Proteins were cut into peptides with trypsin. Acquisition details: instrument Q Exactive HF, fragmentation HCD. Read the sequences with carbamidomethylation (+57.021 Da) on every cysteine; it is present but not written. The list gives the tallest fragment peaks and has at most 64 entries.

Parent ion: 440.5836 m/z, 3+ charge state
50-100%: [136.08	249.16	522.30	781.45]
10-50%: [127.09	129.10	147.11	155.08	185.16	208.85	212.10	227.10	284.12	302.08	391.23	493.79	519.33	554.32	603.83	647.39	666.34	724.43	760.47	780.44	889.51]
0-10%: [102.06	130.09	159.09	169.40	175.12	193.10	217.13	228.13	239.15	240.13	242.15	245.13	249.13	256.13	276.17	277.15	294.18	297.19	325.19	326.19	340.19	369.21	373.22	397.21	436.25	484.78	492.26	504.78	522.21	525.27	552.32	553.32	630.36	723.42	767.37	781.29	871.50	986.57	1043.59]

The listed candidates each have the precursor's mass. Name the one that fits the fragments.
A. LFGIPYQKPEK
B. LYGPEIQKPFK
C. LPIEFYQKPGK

Candidate B, LYGPEIQKPFK. Ion matches (b and y): 2 for A, 13 for B and 2 for C.

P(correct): 0.99
Explained peaks: E immonium = 102.06 | int(GP-CO) = 127.09 | y1-H2O = 129.10 | y1-NH3 = 130.09 | Y immonium = 136.08 | y1 = 147.11 | int(GP) = 155.08 | int(PF-CO) = 217.13 | int(PE) = 227.10 | int(IQ) = 242.15 | int(PF) = 245.13 | a2 = 249.16 | b2 = 277.15 | int(GPE) = 284.12 | y2 = 294.18 | int(PEI) = 340.19 | y3-H2O = 373.22 | y3 = 391.23 | int(GPEI) = 397.21 | y7-H2O++ = 436.25 | y8-H2O++ = 484.78 | y8++ = 493.79 | b9-H2O++ = 504.78 | y4 = 519.33 | y9++ = 522.30 | y10++ = 603.83 | y5-NH3 = 630.36 | y5 = 647.39 | y6 = 760.47 | y7-H2O = 871.50 | y7 = 889.51 | y8 = 986.57 | y9 = 1043.59